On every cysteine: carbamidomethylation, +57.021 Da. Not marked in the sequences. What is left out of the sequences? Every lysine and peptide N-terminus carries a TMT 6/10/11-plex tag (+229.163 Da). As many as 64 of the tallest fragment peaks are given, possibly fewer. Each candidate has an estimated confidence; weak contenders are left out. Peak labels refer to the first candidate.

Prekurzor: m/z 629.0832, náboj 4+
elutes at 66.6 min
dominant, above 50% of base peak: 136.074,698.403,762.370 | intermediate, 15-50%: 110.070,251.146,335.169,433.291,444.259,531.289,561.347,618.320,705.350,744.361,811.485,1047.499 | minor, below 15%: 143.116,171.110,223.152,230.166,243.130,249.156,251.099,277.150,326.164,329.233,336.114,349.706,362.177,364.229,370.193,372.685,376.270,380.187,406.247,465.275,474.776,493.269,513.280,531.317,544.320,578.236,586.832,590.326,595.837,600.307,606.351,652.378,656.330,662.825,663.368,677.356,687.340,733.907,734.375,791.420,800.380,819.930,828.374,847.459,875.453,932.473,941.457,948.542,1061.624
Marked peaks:
376.270 y(1) +K
433.291 y(2) +G
561.347 y(3) +Q
698.403 y(4) +H
349.706 y(4) 2+
811.485 y(5) +I
406.247 y(5) 2+
948.542 y(6) +H
474.776 y(6) 2+
1061.624 y(7) +L
531.317 y(7) 2+
595.837 y(8) 2+ +E
652.378 y(9) 2+ +L
733.907 y(10) 2+ +Y
791.420 y(11) 2+ +D
819.930 y(12) 2+ +G
329.233 b(1) +V
444.259 b(2) +D
531.289 b(3) +S
618.320 b(4) +S
705.350 b(5) +S
762.370 b(6) +G
875.453 b(7) +L
932.473 b(8) +G
1047.499 b(9) +D
544.320 y(3)-NH3
586.832 y(8)-H2O 2+
513.280 b(3)-H2O
600.307 b(4)-H2O
687.340 b(5)-H2O
744.361 b(6)-H2O
590.326 a(4)
677.356 a(5)
734.375 a(6)
847.459 a(7)
143.116 internal GL-CO
171.110 internal GL
223.152 internal LH-CO
243.130 internal LE
249.156 internal YL-CO
251.146 internal LH
277.150 internal YL
336.114 internal GDY
362.177 internal ELH-H2O
364.229 internal LHI
380.187 internal ELH
493.269 internal LELH
110.070 imm H
136.074 imm Y
230.166 cleaved tag
Suggested sequence: VDSSSGLGDYLELHIHQGK
Reliability: 99%
Theoretical neutral mass: 2512.3327 Da; Precursor mass error: -11.5 ppm; Intensity explained: 91%; Bonds covered: 18 of 18; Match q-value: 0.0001; Protein: Neurexin-1 (Nrxn1, Q9CS84); Location: 1175-1193; Species: Mus musculus; Observed mass: 2512.304 Da

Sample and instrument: In terms of species, the sample is from Mus musculus. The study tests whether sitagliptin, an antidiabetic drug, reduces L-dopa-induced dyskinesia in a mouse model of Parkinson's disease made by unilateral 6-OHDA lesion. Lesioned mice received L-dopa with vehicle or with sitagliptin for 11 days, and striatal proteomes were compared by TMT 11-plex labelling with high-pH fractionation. Recorded for this sample: run type: fraction series; material: striatum; mixed conditions: vehicle + L-dopa and sitagliptin + L-dopa; fraction: fraction 01. Protease used: trypsin. Recorded with HCD fragmentation (instrument: Orbitrap Exploris 240).